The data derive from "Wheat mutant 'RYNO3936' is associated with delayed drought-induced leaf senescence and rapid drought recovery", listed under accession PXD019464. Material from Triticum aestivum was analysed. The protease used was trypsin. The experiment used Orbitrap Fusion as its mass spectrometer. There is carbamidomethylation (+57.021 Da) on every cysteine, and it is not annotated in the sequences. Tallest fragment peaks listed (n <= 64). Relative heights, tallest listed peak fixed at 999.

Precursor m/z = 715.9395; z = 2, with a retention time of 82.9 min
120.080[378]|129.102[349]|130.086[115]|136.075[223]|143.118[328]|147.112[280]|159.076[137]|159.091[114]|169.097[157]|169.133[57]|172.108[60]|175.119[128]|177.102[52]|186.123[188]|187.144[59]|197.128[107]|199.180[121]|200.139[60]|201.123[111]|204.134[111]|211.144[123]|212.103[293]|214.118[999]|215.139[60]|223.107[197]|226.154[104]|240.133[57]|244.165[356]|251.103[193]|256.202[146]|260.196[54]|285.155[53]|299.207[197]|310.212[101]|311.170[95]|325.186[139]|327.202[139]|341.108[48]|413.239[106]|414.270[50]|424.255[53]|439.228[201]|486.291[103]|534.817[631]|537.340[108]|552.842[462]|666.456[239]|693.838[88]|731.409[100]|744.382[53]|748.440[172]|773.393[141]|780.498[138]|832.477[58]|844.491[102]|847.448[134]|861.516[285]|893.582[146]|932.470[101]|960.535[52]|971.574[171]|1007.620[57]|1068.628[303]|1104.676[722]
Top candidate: GGVIPNINPVLLPK
Reliability: 0.50
Other candidates: GGVLPNINPVLLPK 0.50
These differ only by I and L, which have the same mass.
Annotated peaks under the best match:
ion	m/z
y1	147.112
y2	244.165
y6	666.456
y7	780.498
y8	893.582
y9	1007.620
y10	1104.676
y10^2	552.842
b3	214.118
b4	327.202
b5	424.255
y1-18	129.102
y1-17	130.086
y2-18	226.154
a3	186.123
a4	299.207
internal-VIP	310.212
internal-NPV	311.170
internal-IPN	325.186
internal-PNIN	439.228